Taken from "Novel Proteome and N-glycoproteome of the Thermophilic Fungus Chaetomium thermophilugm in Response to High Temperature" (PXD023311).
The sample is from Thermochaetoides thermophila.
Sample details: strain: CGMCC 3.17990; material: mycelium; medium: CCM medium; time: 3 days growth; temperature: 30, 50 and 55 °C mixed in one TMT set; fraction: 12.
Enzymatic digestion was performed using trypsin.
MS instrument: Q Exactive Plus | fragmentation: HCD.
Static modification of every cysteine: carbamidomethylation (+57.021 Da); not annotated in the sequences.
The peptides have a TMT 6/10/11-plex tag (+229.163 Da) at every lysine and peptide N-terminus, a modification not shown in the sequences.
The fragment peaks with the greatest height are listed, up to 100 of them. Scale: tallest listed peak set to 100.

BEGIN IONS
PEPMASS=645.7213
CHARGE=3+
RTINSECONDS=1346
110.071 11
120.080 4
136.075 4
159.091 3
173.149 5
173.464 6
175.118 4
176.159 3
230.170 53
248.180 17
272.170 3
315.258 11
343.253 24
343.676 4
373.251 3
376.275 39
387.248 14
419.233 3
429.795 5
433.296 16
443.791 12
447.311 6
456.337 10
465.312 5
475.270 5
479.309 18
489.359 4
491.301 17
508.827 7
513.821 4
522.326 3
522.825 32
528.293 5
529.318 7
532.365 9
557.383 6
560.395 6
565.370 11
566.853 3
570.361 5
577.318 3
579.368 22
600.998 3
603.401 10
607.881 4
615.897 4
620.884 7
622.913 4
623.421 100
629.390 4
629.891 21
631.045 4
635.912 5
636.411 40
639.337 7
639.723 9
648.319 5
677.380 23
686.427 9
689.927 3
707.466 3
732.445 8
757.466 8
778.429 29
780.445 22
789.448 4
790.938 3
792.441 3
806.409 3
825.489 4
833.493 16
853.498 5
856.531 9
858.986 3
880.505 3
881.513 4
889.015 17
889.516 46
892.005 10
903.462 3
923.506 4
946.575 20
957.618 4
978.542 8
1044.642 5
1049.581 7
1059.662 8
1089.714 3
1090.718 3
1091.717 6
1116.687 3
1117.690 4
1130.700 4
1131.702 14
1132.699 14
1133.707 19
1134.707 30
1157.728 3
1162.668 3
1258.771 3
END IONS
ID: GKEIASITWDK
Probability correct: 99%
Chemical formula: C80[13C]12H150N17[15N]3O24
Calculated monoisotopic mass: 1934.1445 Da
Intensity explained: 34%
Protein: DMAP1-binding domain-containing protein (CTHT_0022200, G0S415)
Location: 298-308
Species: Chaetomium thermophilum
Residues whose order the peaks leave open: G1-E3
Matched peaks:
159.09 Imm-W
230.17 intact tag
376.28 y1
387.25 b3++
443.79 b4++
479.31 b5++
491.30 y2
513.82 b6-H2O++
522.83 b6++
570.36 b7-H2O++
579.37 b7++
620.88 b8-H2O++
629.89 b8++
639.72 p-H2O+++
677.38 y3
778.43 y4
780.45 b10++
957.62 b5
978.54 y6
1044.64 b6
1049.58 y7
1157.73 b7
1162.67 y8
1258.77 b8